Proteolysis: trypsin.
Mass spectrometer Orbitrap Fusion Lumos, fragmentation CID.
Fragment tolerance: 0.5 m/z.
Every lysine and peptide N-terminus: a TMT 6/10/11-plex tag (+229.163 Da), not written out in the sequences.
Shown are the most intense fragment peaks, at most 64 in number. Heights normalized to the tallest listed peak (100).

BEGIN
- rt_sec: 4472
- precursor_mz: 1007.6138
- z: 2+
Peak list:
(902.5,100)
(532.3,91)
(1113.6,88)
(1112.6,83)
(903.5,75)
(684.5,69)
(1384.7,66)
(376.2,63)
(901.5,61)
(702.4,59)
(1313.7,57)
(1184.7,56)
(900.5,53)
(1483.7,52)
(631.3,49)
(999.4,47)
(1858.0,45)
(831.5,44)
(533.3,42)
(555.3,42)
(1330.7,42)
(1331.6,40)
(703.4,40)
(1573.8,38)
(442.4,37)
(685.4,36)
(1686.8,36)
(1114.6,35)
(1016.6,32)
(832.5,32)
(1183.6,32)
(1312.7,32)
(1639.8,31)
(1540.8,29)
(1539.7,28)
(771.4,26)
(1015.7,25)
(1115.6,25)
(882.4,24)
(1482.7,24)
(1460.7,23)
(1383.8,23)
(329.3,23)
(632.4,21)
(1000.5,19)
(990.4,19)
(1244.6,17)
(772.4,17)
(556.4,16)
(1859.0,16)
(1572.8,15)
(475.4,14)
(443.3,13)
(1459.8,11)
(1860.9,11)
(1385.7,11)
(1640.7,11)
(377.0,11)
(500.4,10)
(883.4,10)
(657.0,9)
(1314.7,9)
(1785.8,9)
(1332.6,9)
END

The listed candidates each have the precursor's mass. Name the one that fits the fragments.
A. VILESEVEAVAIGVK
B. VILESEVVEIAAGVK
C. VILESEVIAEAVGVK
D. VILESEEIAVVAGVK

Best fit: C

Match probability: 99%
Fragment matches: 376.2 [y1], 475.4 [y2], 532.3 [y3], 631.3 [y4], 702.4 [y5], 831.5 [y6], 902.5 [y7], 1015.7 [y8], 1330.7 [y11], 1459.8 [y12], 1572.8 [y13], 329.3 [b1], 442.4 [b2], 555.3 [b3], 684.5 [b4], 771.4 [b5], 900.5 [b6], 1112.6 [b8], 1183.6 [b9], 1312.7 [b10], 1383.8 [b11], 1482.7 [b12], 1539.7 [b13], 657.0 [y11-H2O++], 882.4 [b6-H2O], 443.3 [b2 M+1], 533.3 [y3 M+1], 556.4 [b3 M+1], 632.4 [y4 M+1], 685.4 [b4 M+1], 772.4 [b5 M+1], 883.4 [b6-H2O M+1], 1331.6 [y11 M+1], 1540.8 [b13 M+1]